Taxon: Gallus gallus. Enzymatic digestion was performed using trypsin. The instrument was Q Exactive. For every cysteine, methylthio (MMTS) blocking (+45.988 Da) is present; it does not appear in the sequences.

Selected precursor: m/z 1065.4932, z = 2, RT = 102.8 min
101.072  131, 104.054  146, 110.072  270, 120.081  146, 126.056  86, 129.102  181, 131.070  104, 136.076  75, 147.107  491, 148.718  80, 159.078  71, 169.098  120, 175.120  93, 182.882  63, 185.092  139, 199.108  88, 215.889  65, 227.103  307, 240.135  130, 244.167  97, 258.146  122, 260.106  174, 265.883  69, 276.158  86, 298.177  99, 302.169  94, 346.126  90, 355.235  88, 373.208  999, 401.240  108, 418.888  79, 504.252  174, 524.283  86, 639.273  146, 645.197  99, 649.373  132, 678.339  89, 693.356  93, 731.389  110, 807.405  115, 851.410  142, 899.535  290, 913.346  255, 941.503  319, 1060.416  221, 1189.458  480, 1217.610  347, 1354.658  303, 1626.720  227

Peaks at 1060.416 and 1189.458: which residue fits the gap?
The spacing comes out at 129.042. That corresponds to glutamate (E), residue mass 129.043.

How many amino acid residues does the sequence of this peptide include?
Length: 18 residues.

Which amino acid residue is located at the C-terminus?
Lysine, symbol K.

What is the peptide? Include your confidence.
TEDSDDIHFEPIVQMPEK - 99%

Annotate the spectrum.
101.07 (imm(Q)) | 104.05 (imm(M)) | 110.07 (imm(H)) | 120.08 (imm(F)) | 129.10 (y1-H2O) | 199.11 (internal EP-CO) | 227.10 (internal EP) | 258.15 (y2-H2O) | 260.11 (internal QM) | 276.16 (y2) | 346.13 (b3) | 373.21 (y3) | 504.25 (y4) | 645.20 (b6-H2O) | 731.39 (y6) | 913.35 (b8) | 941.50 (y8) | 1060.42 (b9) | 1189.46 (b10) | 1217.61 (y10) | 1354.66 (y11) | 1626.72 (b14)

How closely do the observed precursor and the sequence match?
With a calculated m/z of 1065.4884, the error comes to +4.5 ppm.